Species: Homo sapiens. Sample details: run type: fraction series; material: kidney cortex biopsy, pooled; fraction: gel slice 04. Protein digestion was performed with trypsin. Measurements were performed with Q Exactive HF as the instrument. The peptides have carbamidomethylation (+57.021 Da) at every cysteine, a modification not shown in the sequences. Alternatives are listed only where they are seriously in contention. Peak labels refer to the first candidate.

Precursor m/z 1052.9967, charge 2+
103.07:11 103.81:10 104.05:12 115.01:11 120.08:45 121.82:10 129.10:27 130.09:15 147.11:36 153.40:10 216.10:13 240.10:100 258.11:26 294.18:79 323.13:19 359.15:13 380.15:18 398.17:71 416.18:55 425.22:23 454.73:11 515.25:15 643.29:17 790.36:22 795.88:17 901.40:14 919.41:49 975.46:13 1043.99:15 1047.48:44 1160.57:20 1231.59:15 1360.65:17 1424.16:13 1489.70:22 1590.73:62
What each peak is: y1 = 147.11; y2 = 294.18; y3 = 425.22; y5 = 643.29; y6 = 790.36; y7 = 919.41; y8 = 1047.48; y9 = 1160.57; y11 = 1360.65; y12 = 1489.70; y13 = 1590.73; y13++ = 795.88; b2 = 258.11; b3 = 359.15; b4 = 416.18; b5 = 515.25; y1-H2O = 129.10; y1-NH3 = 130.09; y7-H2O = 901.40; b2-H2O = 240.10; b4-H2O = 398.17; precursor-H2O++ = 1043.99; imm M = 104.05; imm F = 120.08
Proposed sequence: [+42.0106]-NTTGVTEEALKEFSMMFK - highly likely, 90%
Mods: acetylation on the N-terminus | Theoretical neutral mass: 2103.9857 Da | Intensity explained: 84% | Bonds covered: 14 of 17 | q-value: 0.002 | Source protein: Spectrin alpha chain, non-erythrocytic 1 (SPTAN1, Q13813) | Protein positions: 2316-2333 | Protein's organism: Homo sapiens | Order not fixed by the main ion series: N1-T2, E8-A9, S14-M15